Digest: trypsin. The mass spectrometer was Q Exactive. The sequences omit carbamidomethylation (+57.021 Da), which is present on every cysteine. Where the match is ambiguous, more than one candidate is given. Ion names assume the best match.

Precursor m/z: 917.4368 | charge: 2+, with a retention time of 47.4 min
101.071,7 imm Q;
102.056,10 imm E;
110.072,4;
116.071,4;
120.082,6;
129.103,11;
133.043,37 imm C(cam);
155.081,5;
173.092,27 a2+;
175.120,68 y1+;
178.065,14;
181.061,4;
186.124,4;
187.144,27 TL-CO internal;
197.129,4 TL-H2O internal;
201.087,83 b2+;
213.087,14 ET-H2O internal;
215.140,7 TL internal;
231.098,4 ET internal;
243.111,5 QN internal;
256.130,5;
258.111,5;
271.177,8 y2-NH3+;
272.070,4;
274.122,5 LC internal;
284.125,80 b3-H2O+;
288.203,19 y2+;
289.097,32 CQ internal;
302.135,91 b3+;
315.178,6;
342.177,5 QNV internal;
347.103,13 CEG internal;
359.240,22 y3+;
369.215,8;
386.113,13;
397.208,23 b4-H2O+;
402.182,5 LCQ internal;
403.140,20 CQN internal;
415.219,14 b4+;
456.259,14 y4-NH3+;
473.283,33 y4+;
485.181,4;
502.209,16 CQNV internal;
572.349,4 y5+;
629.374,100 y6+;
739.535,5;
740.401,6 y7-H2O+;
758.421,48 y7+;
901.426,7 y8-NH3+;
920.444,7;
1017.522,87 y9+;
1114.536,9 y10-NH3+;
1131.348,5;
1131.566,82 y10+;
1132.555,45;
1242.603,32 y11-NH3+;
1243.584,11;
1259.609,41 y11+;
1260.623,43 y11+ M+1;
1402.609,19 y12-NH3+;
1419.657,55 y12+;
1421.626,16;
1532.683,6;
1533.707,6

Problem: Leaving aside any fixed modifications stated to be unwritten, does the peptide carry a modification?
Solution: None to report.

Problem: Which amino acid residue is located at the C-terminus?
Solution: Arginine, written R.

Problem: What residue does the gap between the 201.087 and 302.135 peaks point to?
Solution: A gap of 101.048 fits threonine (T), residue mass 101.048.

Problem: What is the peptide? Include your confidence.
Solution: AETLCQNVCEGVNAIR, near certain

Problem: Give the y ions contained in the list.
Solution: y1, y2, y3, y4, y5, y6, y7, y9, y10, y11 and y12.

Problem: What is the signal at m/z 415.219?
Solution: The peak at m/z 415.219 is b4+: the first 4 residues (AETL), charge 1+.

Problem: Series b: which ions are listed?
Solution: b2, b3 and b4.